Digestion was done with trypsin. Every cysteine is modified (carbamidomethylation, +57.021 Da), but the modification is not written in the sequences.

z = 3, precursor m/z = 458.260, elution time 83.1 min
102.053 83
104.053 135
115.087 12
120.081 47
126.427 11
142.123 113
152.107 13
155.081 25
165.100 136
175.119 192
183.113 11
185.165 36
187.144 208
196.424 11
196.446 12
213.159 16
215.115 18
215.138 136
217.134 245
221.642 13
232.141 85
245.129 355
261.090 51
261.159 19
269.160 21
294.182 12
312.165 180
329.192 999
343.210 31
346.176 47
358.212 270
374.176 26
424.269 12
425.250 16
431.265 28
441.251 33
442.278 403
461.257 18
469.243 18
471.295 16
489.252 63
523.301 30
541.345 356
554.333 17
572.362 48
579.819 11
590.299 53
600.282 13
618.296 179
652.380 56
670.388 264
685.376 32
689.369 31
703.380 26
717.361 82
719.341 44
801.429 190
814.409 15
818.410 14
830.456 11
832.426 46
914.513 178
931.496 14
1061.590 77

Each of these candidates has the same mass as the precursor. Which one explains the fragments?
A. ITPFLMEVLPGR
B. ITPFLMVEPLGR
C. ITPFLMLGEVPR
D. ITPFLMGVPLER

Answer: A
Count of matched b and y ions: 16 for A, 12 for B, 8 for C and 8 for D.

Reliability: firm
Peak annotations:
* 102.053 = immonium E
* 104.053 = immonium M
* 120.081 = immonium F
* 155.081 = internal PG
* 165.100 = y3(2+)
* 175.119 = y1
* 185.165 = internal VL-28
* 187.144 = a2
* 213.159 = internal VL
* 215.115 = y2-17
* 215.138 = b2
* 217.134 = internal PF-28
* 221.642 = y4(2+)
* 232.141 = y2
* 245.129 = internal PF
* 261.090 = internal ME
* 261.159 = internal FL
* 294.182 = b3-18
* 312.165 = y3-17
* 329.192 = y3
* 346.176 = internal TPF
* 358.212 = internal PFL
* 374.176 = internal LME
* 424.269 = y4-18
* 425.250 = y4-17
* 441.251 = b4-18
* 442.278 = y4
* 489.252 = internal PFLM
* 541.345 = y5
* 554.333 = b5-18
* 579.819 = y10(2+)
* 618.296 = internal PFLME
* 652.380 = y6-18
* 670.388 = y6
* 685.376 = b6-18
* 703.380 = b6
* 717.361 = internal PFLMEV
* 801.429 = y7
* 814.409 = b7-18
* 832.426 = b7
* 914.513 = y8
* 931.496 = b8
* 1061.590 = y9